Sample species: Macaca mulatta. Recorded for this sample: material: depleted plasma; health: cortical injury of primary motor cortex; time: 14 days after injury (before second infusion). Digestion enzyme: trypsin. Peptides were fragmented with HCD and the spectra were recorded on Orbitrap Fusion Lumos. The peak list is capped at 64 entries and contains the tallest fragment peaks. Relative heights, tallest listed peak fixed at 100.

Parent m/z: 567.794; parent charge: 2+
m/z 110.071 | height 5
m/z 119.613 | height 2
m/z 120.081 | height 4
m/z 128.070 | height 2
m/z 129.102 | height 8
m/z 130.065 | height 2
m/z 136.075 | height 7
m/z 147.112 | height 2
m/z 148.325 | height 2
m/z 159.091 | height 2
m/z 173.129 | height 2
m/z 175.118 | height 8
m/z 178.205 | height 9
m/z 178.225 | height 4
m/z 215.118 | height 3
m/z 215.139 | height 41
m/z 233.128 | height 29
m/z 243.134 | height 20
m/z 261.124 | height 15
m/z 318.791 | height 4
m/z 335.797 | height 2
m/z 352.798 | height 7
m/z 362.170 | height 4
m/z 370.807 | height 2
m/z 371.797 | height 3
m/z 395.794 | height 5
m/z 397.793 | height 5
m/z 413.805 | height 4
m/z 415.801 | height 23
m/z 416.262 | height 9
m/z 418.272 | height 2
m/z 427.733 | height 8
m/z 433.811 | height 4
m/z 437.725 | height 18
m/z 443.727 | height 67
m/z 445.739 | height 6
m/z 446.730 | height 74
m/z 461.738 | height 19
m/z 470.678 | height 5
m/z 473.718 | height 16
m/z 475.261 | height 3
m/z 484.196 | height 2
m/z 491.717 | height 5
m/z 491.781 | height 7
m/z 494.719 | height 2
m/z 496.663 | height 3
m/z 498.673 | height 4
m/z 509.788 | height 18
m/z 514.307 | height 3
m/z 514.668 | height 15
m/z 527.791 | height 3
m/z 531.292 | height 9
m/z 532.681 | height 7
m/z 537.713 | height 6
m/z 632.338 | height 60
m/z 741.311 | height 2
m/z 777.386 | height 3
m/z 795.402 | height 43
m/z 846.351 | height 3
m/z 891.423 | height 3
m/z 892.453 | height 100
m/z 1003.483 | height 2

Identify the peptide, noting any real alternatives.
{"LEPYTDQLR": 0.99}

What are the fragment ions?
175.118 y1; 416.262 y3; 531.292 y4; 632.338 y5; 795.402 y6; 892.453 y7; 446.730 y7²⁺; 243.134 b2; 777.386 y6-H2O; 437.725 y7-H2O²⁺; 1003.483 y8-H2O; 215.139 a2; 233.128 PY-CO internal; 261.124 PY internal; 362.170 PYT internal; 136.075 immonium Y

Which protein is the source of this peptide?
Apolipoprotein A-IV (APOA4, F7FQN6), residues 135 to 143; the same sequence is also encoded elsewhere (other genes: 1).

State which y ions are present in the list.
y1, y3, y4, y5, y6 and y7.

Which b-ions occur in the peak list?
b2.

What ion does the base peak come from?
The ion y7 accounts for m/z 892.453: the last 7 residues (PYTDQLR), charge 1+.